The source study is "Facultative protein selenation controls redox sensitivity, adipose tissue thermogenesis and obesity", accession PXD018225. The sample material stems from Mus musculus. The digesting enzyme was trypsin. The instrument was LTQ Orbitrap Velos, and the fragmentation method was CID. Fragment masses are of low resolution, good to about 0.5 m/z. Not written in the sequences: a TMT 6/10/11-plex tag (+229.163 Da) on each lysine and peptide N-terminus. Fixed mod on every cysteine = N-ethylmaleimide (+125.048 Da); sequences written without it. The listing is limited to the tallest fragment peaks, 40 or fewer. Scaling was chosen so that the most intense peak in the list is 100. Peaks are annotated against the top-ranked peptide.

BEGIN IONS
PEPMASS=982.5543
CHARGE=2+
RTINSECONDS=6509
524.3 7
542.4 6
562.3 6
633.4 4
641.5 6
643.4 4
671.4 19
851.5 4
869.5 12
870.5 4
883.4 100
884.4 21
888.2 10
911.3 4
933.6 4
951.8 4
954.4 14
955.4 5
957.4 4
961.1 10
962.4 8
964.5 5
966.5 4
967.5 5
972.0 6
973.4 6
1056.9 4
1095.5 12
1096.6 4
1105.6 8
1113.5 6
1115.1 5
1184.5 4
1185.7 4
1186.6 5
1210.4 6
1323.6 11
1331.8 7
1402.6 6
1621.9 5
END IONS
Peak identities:
y2 +WK 562.3
y3 +A 633.4
y7 1095.5
y9 +LD 1323.6
y12 +AQV 1621.9
b3 +LAQ 542.4
b4 +V 641.5
b6 +LD 869.5
b8 +DE 1113.5
b9 +A 1184.5
b10 +F 1331.8
b11 +A 1402.6
b3-H2O 524.3
b7-H2O 966.5
b7-NH3 967.5
precursor-H2O++ 973.4
b6 isotope 870.5
Best candidate: LAQVLDDEAFAWK, 0.99
Calculated mass: 1963.0821 Da; Share of listed intensity explained: 30%; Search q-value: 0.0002; Protein: Carbohydrate sulfotransferase 15 (Chst15, Q91XQ5); Location: 547-559; Organism: Mus musculus; Stretches of unproven order: A2-Q3, L5-D6, D7-E8, W12-K13